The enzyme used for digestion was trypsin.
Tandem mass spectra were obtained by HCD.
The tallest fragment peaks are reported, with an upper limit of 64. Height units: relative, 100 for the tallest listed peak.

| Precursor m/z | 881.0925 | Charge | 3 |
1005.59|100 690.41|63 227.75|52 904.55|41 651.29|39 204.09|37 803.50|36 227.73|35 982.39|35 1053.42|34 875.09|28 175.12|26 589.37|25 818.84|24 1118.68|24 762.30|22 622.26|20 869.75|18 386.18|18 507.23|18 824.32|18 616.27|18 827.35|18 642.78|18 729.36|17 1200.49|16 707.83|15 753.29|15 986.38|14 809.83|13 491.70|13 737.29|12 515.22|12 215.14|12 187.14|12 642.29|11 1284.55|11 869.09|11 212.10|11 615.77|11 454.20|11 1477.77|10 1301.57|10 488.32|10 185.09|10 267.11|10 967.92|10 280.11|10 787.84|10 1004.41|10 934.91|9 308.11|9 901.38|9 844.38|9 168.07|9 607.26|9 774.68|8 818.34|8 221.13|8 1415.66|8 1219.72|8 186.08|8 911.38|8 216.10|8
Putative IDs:
- TFHETLN(deam)C(cam)C(cam)GSNTLTTLTTTVLR	98%
Modified residues: deamidation on N7, carbamidomethylation on C8 and carbamidomethylation on C9
Elemental formula: C110H181N31O40S2
Share of listed intensity explained: 51%
Observed mass: 2640.256 Da
Stretches of unproven order: T1-H3, C9-N12, T20-L22
Fragment matches:
y(1) +R	175.12
y(4) +TVL	488.32
y(5) +T	589.37
y(6) +T	690.41
y(7) +L	803.50
y(8) +T	904.55
y(9) +T	1005.59
y(10) +L	1118.68
y(11) +T	1219.72
b(3) +TFH	386.18
b(4) +E	515.22
b(5) +T	616.27
b(6) +L	729.36
b(7) +N(deam)	844.38
b(8) +C(cam)	1004.41
b(13)++	762.30
b(14)++ +L	818.84
b(7)-NH3	827.35
b(13)-H2O++	753.29
b(14)-H2O++	809.83
b(16)-NH3++	911.38
b(17)-NH3++	967.92
a(2)	221.13
precursor-H2O+++	875.09
TL-CO internal	187.14
TL internal	215.14
NT internal	216.10
HE internal	267.11